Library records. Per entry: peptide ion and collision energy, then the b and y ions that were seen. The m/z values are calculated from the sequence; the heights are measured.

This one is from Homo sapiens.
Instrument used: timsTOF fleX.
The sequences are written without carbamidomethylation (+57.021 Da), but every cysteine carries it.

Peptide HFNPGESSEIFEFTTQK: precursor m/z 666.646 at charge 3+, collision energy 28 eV
277.1295	640	b5(2+)
341.6508	358	b6(2+)
376.2191	500	y3
385.1668	402	b7(2+)
399.1775	369	b3
477.2668	440	y4
493.2041	315	b9(2+)
549.7462	999	b10(2+)
553.2518	668	b5
623.2804	500	b11(2+)
624.3351	489	y5
658.8221	358	y11(2+)
682.2944	326	b6
687.8017	429	b12(2+)
753.3777	451	y6
769.3264	494	b7
856.3584	320	b8
857.4020	49	y15(2+)
900.4462	423	y7
985.4010	695	b9
1013.5302	223	y8
1098.4851	358	b10
1142.5729	206	y9
1229.6049	288	y10
1245.5535	190	b11

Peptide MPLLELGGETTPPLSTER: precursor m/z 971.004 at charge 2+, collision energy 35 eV
342.1846	733	b3
492.2412	766	y4
584.3112	183	b5
697.3953	682	b6
799.4308	999	y7
940.4808	716	b9
1041.5286	682	b10
1142.5762	966	b11
1187.5902	766	y11
1244.6117	566	y12

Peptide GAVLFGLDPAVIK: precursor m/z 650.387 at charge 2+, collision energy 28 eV
228.1343	824	b3
260.1969	424	y2
341.2183	608	b4
430.3024	258	y4
488.2867	930	b5
527.3552	345	y5
545.3082	272	b6
642.3821	539	y6
658.3923	364	b7
755.4662	46	y7
773.4192	64	b8
812.4876	635	y8
870.4720	999	b9
941.5091	331	b10
959.5560	782	y9
1040.5775	41	b11
1072.6401	378	y10
1153.6616	272	b12

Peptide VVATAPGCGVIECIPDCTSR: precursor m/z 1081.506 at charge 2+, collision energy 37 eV
442.2660	578	b5
523.2293	132	y4
735.3090	999	y6
756.3709	108	b8
848.3931	541	y7
1025.5448	470	b11

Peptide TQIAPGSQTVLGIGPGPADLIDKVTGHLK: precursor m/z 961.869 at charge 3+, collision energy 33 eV
343.1976	570	b3
414.2347	127	b4
654.3933	60	y6
780.9409	349	y15(2+)
783.3995	168	b8
809.4516	731	y16(2+)
865.9936	617	y17(2+)
894.5043	416	y18(2+)
1096.5997	309	b11
1235.6869	751	y25(2+)
1271.2054	999	y26(2+)
1406.8002	60	y13

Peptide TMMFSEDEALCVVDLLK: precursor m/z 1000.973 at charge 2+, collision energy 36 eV
364.1359	596	b3
488.3079	999	y4
587.3763	471	y5
598.2364	375	b5
686.4447	307	y6
727.2789	643	b6
842.3059	211	b7
846.4753	509	y7
971.3485	375	b8
1030.5966	394	y9
1042.3856	653	b9
1155.4697	221	b10
1274.6660	96	y11
1513.6372	115	b13

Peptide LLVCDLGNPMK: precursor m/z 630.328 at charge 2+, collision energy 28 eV
227.1754	370	b2
326.2438	511	b3
375.2061	464	y3
486.2745	319	b4
489.2490	300	y4
546.2704	469	y5
601.3014	310	b5
659.3545	239	y6
714.3855	164	b6
771.4069	235	b7
774.3815	882	y7
885.4499	230	b8
934.4121	750	y8
982.5026	206	b9
1033.4805	999	y9
1113.5431	211	b10
1146.5646	174	y10

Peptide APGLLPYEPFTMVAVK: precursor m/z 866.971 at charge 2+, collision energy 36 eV
339.2027	553	b4
452.2867	999	b5
549.3395	475	b6
892.4961	669	y8
1021.5387	291	y9
1281.6548	562	y11

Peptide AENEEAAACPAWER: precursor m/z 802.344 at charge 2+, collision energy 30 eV
304.1616	338	y2
315.1299	505	b3
444.1725	306	b4
490.2408	107	y3
561.2780	48	y4
573.2151	242	b5
644.2522	242	b6
658.3307	999	y5
715.2893	671	b7
786.3264	59	b8
818.3614	365	y6
889.3985	532	y7
946.3571	365	b9
960.4356	376	y8
1031.4728	258	y9
1114.4470	344	b11
1160.5154	269	y10
1289.5579	48	y11
1300.5262	113	b12

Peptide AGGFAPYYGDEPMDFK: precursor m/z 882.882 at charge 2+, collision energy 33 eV
294.1812	508	y2
333.1557	430	b4
404.1928	999	b5
409.2082	397	y3
501.2456	50	b6
637.3014	436	y5
664.3090	447	b7
766.3440	420	y6
827.3723	712	b8
884.3937	491	b9
938.3924	613	y8
999.4207	50	b10
1101.4557	55	y9
1128.4633	237	b11
1225.5160	287	b12
1264.5190	221	y10
1361.5718	215	y11
1432.6089	292	y12
1618.6519	155	b15

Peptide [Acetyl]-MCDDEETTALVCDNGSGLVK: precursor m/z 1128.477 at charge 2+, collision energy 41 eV
416.2867	326	y4
449.1159	326	b3
503.3188	47	y5
560.3402	378	y6
564.1429	481	b4
674.3832	305	y7
693.1854	109	b5
789.4101	456	y8
822.2280	228	b6
923.2758	430	b7
949.4407	999	y9
1024.3234	47	b8
1048.5092	409	y10
1095.3605	217	b9
1161.5933	357	y11
1208.4446	176	b10
1232.6304	223	y12
1307.5129	264	b11
1333.6780	98	y13
1434.7257	254	y14
1563.7683	166	y15

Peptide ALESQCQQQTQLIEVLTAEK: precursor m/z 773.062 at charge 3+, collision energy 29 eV
276.1554	439	y2
314.1711	319	b3
347.1925	524	y3
401.2031	340	b4
448.2402	737	y4
451.7633	496	y8(2+)
529.2617	163	b5
561.3243	510	y5
622.8585	369	y11(2+)
660.3926	673	y6
686.8878	517	y12(2+)
689.2923	701	b6
750.9171	694	y13(2+)
789.4352	999	y7
814.9464	482	y14(2+)
817.3509	361	b7
894.9617	659	y15(2+)
902.5193	609	y8
945.4095	510	b8
1002.5070	383	y17(2+)
1015.6034	482	y9
1067.0282	298	y18(2+)
1073.4680	290	b9
1123.5703	383	y19(2+)
1143.6620	390	y10
1174.5157	191	b10
1244.7096	326	y11
1302.5743	85	b11
1372.7682	397	y12
1415.6583	248	b12

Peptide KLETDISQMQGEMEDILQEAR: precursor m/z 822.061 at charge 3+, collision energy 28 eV
246.1561	616	y2
371.2289	728	b3
458.2427	523	b8(2+)
472.2766	784	b4
503.2572	607	y4
587.7922	625	b10(2+)
616.3030	794	b11(2+)
616.3413	215	y5
617.2926	420	y10(2+)
700.3876	532	b6
709.8326	392	y12(2+)
729.4254	616	y6
746.3445	999	b13(2+)
810.8658	625	b14(2+)
844.4523	588	y7
882.8982	765	y15(2+)
915.4782	345	b8
973.4949	579	y8
981.4634	486	b17(2+)
1045.4927	644	b18(2+)
1046.5187	308	b9
1104.5354	523	y9
1110.0139	486	b19(2+)
1145.5325	560	b20(2+)
1290.5995	93	y11
1418.6581	261	y12

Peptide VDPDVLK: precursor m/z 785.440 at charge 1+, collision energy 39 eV
427.1823	999	b4
474.2922	838	y4
526.2507	514	b5
639.3348	529	b6
686.3719	573	y6